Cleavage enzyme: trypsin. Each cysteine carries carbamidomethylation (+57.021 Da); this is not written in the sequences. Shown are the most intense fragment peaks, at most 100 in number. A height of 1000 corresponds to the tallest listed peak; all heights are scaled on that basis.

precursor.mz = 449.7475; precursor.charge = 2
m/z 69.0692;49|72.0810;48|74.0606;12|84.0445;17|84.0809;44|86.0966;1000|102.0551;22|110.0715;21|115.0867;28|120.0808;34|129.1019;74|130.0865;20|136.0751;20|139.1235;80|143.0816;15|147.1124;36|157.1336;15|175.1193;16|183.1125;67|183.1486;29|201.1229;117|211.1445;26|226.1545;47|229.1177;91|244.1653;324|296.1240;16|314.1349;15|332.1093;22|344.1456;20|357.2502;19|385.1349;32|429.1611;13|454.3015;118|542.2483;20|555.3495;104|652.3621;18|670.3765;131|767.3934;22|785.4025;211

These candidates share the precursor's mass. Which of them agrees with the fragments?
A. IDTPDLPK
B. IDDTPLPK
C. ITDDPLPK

B = IDDTPLPK. In terms of matched b and y ions, the counts are 7 for A, 10 for B and 6 for C.

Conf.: near certain
Fragment assignments: immonium T = 74.0606; immonium K-NH3 = 84.0809; immonium L/I = 86.0966; y1-H2O = 129.1019; y1-NH3 = 130.0865; y1 = 147.1124; int(PL-CO) = 183.1486; a2 = 201.1229; int(PL) = 211.1445; y2-H2O = 226.1545; b2 = 229.1177; y2 = 244.1653; int(DTP-H2O) = 296.1240; int(DTP) = 314.1349; int(DDT) = 332.1093; b3 = 344.1456; y3 = 357.2502; int(DDTP) = 429.1611; y4 = 454.3015; b5 = 542.2483; y5 = 555.3495; y6-H2O = 652.3621; y6 = 670.3765; y7-H2O = 767.3934; y7 = 785.4025